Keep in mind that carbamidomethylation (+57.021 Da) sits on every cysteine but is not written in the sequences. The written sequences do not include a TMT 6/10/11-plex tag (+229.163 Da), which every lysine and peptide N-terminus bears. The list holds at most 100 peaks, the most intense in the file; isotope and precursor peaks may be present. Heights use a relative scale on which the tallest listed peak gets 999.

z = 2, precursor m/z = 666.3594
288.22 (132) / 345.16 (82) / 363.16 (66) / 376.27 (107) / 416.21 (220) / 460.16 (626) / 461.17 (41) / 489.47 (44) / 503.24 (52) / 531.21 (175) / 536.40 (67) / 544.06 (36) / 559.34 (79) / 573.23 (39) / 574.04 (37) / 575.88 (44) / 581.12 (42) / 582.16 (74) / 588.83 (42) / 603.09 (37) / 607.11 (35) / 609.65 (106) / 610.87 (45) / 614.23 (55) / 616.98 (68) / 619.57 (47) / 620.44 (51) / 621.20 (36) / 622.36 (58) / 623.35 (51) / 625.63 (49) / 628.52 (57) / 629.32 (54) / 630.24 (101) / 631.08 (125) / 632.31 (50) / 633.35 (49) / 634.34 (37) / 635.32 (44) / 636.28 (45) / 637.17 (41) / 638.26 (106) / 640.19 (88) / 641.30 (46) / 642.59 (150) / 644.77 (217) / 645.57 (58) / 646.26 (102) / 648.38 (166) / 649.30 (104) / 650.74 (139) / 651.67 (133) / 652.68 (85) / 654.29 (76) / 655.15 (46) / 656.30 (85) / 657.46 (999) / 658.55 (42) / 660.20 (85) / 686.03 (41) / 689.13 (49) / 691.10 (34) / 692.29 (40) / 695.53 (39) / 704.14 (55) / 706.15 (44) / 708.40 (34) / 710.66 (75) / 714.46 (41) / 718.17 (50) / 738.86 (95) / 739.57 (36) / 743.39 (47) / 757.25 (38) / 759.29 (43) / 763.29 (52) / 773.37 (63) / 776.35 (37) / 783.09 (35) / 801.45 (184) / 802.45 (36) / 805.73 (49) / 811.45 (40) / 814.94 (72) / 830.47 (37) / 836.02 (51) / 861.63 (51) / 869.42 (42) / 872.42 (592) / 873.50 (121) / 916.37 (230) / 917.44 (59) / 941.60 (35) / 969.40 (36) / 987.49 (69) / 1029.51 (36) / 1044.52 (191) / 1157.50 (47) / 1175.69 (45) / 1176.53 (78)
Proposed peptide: DN(+0.98)LLDDLQR [confident, 98%]
Error: +8.3 ppm | Species: Homo sapiens | Measured neutral mass: 1330.704 Da
What each peak is: b(1) (345.16); y(3) (416.21); b(2) (460.16); b(2) isotope (461.17); y(4) (531.21); b(3) (573.23); y(5) (646.26); parent-H2O++ (657.46); y(6) (759.29); b(5) (801.45); b(5) isotope (802.45); y(7) (872.42); y(7) isotope (873.50); b(6) (916.37); b(6) isotope (917.44); y(8)-H2O (969.40); y(8) (987.49); b(7) (1029.51); b(8) (1157.50)

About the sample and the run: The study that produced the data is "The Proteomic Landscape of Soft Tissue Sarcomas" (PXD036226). Species of origin: Homo sapiens. Experimental condition: material: formalin-fixed paraffin-embedded tumour tissue; clinical group: soft tissue sarcoma; mixed: 10 sarcoma patient samples plus pooled reference; fraction: high-pH fraction 05. enzyme=trypsin. Run on Orbitrap Fusion Lumos, fragmented with CID. MS2 resolution: low (0.5 m/z tolerance).